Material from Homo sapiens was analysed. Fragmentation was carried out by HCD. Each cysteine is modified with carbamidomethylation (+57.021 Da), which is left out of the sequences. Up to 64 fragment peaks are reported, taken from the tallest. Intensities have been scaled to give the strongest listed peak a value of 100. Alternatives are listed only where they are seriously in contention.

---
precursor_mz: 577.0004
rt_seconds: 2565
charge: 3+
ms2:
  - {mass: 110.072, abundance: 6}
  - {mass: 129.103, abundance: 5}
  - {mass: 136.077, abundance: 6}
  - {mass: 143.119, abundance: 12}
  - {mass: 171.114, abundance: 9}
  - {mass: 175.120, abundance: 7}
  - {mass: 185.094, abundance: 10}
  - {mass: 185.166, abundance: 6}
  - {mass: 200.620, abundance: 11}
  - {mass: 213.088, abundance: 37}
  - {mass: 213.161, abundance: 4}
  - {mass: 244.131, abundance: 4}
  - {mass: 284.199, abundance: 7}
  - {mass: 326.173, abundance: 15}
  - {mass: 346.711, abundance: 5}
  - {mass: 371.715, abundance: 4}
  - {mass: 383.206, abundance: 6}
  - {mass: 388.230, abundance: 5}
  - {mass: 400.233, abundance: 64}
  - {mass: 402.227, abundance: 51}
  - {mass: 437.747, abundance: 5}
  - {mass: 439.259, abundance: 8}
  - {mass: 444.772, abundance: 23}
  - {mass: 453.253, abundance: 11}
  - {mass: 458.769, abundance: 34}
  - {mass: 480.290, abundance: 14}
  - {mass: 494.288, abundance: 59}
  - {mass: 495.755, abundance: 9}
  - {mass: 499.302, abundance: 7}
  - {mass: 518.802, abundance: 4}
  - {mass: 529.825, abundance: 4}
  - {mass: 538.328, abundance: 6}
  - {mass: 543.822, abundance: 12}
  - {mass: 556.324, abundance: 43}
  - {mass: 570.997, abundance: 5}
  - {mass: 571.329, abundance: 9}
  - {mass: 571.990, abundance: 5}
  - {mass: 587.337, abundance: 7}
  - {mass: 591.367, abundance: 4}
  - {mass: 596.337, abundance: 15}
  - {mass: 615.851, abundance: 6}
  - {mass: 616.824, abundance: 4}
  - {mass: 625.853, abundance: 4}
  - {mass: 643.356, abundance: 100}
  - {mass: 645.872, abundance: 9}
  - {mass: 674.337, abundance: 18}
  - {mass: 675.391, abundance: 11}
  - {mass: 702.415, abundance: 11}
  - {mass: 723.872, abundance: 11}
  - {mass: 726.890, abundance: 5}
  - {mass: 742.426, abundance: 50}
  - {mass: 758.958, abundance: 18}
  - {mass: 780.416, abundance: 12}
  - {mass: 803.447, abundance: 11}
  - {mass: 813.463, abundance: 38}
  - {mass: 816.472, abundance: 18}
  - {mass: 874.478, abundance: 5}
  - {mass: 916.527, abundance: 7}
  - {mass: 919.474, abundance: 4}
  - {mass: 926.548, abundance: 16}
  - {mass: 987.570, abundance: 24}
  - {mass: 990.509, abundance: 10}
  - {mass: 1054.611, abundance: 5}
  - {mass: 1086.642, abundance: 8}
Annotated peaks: y1 +R (175.120) | y3 +PQ (400.233) | y3++ (200.620) | y4 +V (499.302) | y5 +G (556.324) | y6 +S (643.356) | y7 +V (742.426) | y7++ (371.715) | y8 +A (813.463) | y9 +L (926.548) | y10 +Q (1054.611) | y11++ +H (596.337) | y12++ +V (645.872) | y13++ +L (702.415) | y14++ +I (758.958) | y15++ +D (816.472) | b2 +PD (213.088) | b3 +I (326.173) | b4 +L (439.259) | b5 +V (538.328) | b6 +H (675.391) | b7 +Q (803.447) | b7++ (402.227) | b8 +L (916.527) | b8++ (458.769) | b9 +A (987.570) | b9++ (494.288) | b10 +V (1086.642) | b10++ (543.822) | b11++ +S (587.337) | b12++ +G (615.851) | y3-NH3 (383.206) | y10-H2O++ (518.802) | a2 (185.094) | precursor-H2O+++ (570.997) | precursor-NH3+++ (571.329) | int(AV-CO) (143.119) | int(AV) (171.114) | int(LV-CO) (185.166) | int(LV) (213.161) | int(VSG) (244.131) | int(LAV) (284.199) | imm. H (110.072)
ID: PDILVHQLAVSGVPQR (prob. 0.99)
PTMs: none | Formula: C77H129N23O22 | Share of listed intensity explained: 83% | Cleavages seen: 14 of 15 | Precursor neutral mass: 1727.979 Da